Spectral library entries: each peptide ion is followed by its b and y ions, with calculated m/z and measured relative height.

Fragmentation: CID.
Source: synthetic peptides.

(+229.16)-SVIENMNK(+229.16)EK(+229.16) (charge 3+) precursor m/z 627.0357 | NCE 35
317.202 5 b1
376.276 18 y1
416.271 6 b2
431.792 6 y3++
488.813 7 y4++
505.318 7 y2
529.355 7 b3
554.333 6 y5++
611.355 19 y6++
658.397 9 b4
675.876 8 y7++
687.894 5 b8++
732.418 15 y8++
752.416 12 b9++
772.440 5 b5
781.952 7 y9++
862.576 100 y3
903.481 2 b6
976.619 2 y4
1017.524 2 b7
1107.660 1 y5

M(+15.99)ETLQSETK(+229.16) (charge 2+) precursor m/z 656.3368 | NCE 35
277.085 18 b2
347.203 12 y4++
376.276 39 y1
378.133 23 b3
411.232 6 y5++
467.774 2 y6++
477.323 82 y2
491.217 23 b4
518.298 6 y7++
582.819 2 y8++
606.366 36 y3
619.276 48 b5
693.398 100 y4
706.308 12 b6
821.457 67 y5
835.350 20 b7
934.541 27 y6
936.398 14 b8
1035.588 21 y7

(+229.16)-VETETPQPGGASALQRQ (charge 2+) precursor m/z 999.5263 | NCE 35
329.239 10 b1
431.236 5 y3
458.281 29 b2
492.765 4 y10++
544.320 7 y4
556.794 1 y11++
559.329 11 b3
615.357 4 y5
655.844 11 y13++
688.371 56 b4
702.389 15 y6
773.426 15 y7
789.419 62 b5
830.448 4 y8
835.411 2 y16++
886.472 4 b6
887.469 15 y9
926.492 79 b16++
984.522 52 y10
1014.531 28 b7
1112.581 4 y11
1168.605 1 b9
1209.633 100 y12
1225.626 1 b10
1296.663 5 b11
1310.681 37 y13
1439.724 12 y14
1540.771 17 y15
1567.817 5 b14
1669.814 10 y16
1695.875 2 b15

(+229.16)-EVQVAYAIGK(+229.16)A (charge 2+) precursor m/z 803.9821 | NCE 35
344.731 8 y5++
359.213 40 b1
447.313 12 y2
458.281 41 b2
504.334 70 y3
511.316 1 y8++
575.345 2 y9++
586.340 82 b3
617.418 48 y4
685.408 74 b4
688.456 56 y5
756.445 79 b5
759.458 89 b10++
851.519 65 y6
919.509 47 b6
922.556 100 y7
990.546 65 b7
1021.624 43 y8
1103.630 46 b8
1149.683 37 y9
1160.651 11 b9
1248.751 32 y10

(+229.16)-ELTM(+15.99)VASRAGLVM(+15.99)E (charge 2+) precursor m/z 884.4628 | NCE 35
359.213 18 b1
472.297 18 b2
573.345 18 b3
687.884 36 b11++
705.360 18 y13++
720.380 18 b4
737.418 100 b12++
791.408 36 y7
810.936 55 b13++
819.448 36 b5
949.477 18 y9
1048.546 9 y10
1133.619 9 b8
1296.629 9 y12
1409.713 9 y13

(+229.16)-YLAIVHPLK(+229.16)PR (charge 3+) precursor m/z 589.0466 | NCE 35
175.119 4 y1
272.172 7 y2
371.760 2 y4++
393.234 8 b1
420.287 49 y5++
463.787 25 b6++
488.816 21 y6++
506.318 10 b2
512.313 2 b7++
538.351 9 y7++
568.855 31 b8++
577.355 24 b3
594.893 2 y8++
629.430 5 y3
630.411 11 y9++
686.953 18 y10++
690.439 47 b4
742.514 12 y4
747.484 17 b9++
789.507 86 b5
796.010 7 b10++
839.566 100 y5
926.566 11 b6
976.625 10 y6
1023.619 1 b7
1075.694 3 y7

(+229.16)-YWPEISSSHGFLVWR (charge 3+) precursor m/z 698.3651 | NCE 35
230.637 24 y3++
287.179 2 y4++
361.198 7 y2
393.234 10 b1
457.753 27 y7++
460.267 12 y3
501.269 5 y8++
544.785 7 y9++
573.351 34 y4
579.313 29 b2
588.301 20 y10++
644.844 37 y11++
658.827 15 b9++
676.366 27 b3
687.338 27 b10++
709.365 5 y12++
720.419 22 y5
757.891 7 y13++
760.872 17 b11++
777.441 98 y6
805.408 68 b4
817.414 32 b12++
850.931 100 y14++
866.948 15 b13++
914.500 32 y7
918.492 20 b5
959.988 12 b14++
1001.532 15 y8
1005.524 10 b6
1088.564 10 y9
1092.556 7 b7
1175.596 12 y10
1179.588 17 b8

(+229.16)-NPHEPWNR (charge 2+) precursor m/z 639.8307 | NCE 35
289.162 1 y2
344.213 51 b1
354.187 1 b4++
402.714 3 b5++
441.266 3 b2
468.228 6 y7++
475.241 2 y3
495.753 3 b6++
552.775 6 b7++
572.294 100 y4
578.325 25 b3
701.337 7 y5
707.367 90 b4
804.420 1 b5
838.395 5 y6
935.448 78 y7
990.500 2 b6
1104.542 11 b7

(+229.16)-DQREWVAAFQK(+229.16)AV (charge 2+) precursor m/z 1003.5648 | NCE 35
345.197 3 b1
546.381 2 y3
629.357 1 b3
674.440 2 y4
758.399 4 b4
821.508 4 y5
831.470 100 y12++
892.545 5 y6
909.507 15 b11++
944.479 2 b5
945.025 16 b12++
963.582 7 y7
1043.547 3 b6
1062.651 2 y8
1114.584 2 b7
1185.621 2 b8
1248.730 3 y9
1332.690 2 b9
1377.773 2 y10
1460.748 2 b10
1661.932 2 y12

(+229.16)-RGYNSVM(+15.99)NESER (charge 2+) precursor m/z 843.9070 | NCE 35
386.271 21 b1
391.194 58 y3
440.695 5 y7++
520.236 16 y4
541.233 5 y9++
606.356 5 b3
634.279 16 y5
648.814 11 b9++
720.399 32 b4
756.851 37 b11++
781.315 79 y6
807.431 42 b5
880.383 11 y7
906.500 11 b6
967.415 16 y8
1053.535 5 b7
1167.578 16 b8
1244.521 11 y10
1296.620 42 b9
1301.543 47 y11
1512.695 100 b11